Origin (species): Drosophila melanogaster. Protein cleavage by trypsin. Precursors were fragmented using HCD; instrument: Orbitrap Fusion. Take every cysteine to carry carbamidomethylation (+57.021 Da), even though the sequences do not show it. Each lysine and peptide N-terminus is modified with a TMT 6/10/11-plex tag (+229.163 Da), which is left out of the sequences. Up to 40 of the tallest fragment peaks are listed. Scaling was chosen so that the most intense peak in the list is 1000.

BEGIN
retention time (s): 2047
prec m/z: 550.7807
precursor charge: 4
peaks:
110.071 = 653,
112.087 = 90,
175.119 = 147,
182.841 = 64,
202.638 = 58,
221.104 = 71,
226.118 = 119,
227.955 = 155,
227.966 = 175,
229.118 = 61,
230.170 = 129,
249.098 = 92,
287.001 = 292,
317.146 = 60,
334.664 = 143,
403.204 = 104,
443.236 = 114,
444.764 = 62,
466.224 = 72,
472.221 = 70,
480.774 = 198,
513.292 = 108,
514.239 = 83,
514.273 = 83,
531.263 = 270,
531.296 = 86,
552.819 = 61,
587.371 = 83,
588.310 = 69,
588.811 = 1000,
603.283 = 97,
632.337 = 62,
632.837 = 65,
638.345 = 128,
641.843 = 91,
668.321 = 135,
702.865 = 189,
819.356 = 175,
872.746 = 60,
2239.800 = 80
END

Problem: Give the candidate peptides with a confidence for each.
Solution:
1. KEEDTDVEQHQNNR - 99%

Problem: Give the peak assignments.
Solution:
| m/z | ion |
|---|---|
| 588.811 | b6++ |
| 110.071 | Imm-H |
| 531.263 | y4 |
| 480.774 | b4++ |
| 702.865 | b8++ |
| 175.119 | y1 |
| 334.664 | y5++ |
| 668.321 | y5 |
| 230.170 | tag ion |
| 638.345 | b7++ |
| 403.204 | y3 |
| 112.087 | Imm-R-NH3 |
| 531.296 | b5++ |
| 514.239 | y4-NH3 |
| 229.118 | VE internal |